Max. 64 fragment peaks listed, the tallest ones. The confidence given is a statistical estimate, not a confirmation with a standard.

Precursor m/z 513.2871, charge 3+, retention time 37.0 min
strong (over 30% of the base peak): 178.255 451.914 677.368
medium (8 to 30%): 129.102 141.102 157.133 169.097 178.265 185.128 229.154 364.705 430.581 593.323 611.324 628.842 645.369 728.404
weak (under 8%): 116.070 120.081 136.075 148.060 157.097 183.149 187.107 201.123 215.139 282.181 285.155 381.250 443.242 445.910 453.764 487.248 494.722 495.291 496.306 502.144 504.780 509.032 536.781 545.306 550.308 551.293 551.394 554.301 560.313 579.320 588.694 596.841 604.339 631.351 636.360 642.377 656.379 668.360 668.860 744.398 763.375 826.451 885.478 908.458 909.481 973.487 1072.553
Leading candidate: ALPALVM[+15.9949]SKGHRIE [near certain, 99%]
Theoretical neutral mass: 1536.8446 Da; Precursor error: -3.4 ppm; Share of listed intensity explained: 57%; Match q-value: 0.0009; Protein match: Large ribosomal subunit protein uL4 (RPL4, P36578); Stretches of unproven order: A1-L2, S8-K9, H11-I13
Annotated peaks: y12^3+ (451.914) | y12^2+ (677.368) | y11^2+ (628.842) | a2 (157.133) | y12-64^2+ (645.369) | y10^2+ (593.323) | b2 (185.128) | y5 (611.324) | y9^2+ (536.781) | y11-64^2+ (596.841) | y12-17^2+ (668.860) | y8 (973.487) | b3 (282.181) | y7 (826.451) | y9-64^2+ (504.780) | y4 (554.301) | y8^2+ (487.248) | y12-18^2+ (668.360) | internal PALV (381.250) | y9 (1072.553) | y1 (148.060)

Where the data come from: Source species: Homo sapiens. These are peptides measured without any protease digest. Measured on Orbitrap Fusion Lumos (HCD).